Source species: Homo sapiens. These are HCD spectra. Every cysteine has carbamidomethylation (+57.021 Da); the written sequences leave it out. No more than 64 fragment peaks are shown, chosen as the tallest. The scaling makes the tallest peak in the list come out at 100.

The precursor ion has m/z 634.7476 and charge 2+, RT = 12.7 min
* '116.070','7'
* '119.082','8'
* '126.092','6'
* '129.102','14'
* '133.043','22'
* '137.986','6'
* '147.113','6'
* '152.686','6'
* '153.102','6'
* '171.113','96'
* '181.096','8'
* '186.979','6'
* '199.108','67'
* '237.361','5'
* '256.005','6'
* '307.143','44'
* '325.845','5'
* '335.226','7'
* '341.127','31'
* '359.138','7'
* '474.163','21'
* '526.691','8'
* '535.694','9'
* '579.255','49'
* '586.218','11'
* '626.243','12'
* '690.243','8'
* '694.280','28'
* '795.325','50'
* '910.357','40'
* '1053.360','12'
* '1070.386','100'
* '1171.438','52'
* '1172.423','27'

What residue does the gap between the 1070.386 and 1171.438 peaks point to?
Subtraction gives 101.052, which matches the residue mass of threonine (T) (101.048).

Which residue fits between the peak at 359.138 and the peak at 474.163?
Here the gap is 115.025, a match for aspartate (D) with its residue mass of 115.027.

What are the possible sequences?
PTCDTDSGQCK (0.99)

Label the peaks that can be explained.
y1 (147.11); y2 (307.14); y5 (579.26); y6 (694.28); y7 (795.33); y8 (910.36); y9 (1070.39); y9 2+ (535.69); y10 (1171.44); y10 2+ (586.22); b2 (199.11); b3 (359.14); b4 (474.16); b6 (690.24); y1-H2O (129.10); y9-NH3 (1053.36); y9-H2O 2+ (526.69); b2-H2O (181.10); b3-H2O (341.13); a2 (171.11); prec-NH3 2+ (626.24); Imm-C(cam) (133.04)

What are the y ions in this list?
y1, y2, y5, y6, y7, y8, y9 and y10.

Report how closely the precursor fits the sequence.
The computed m/z is 634.7477; the error is therefore -0.2 ppm.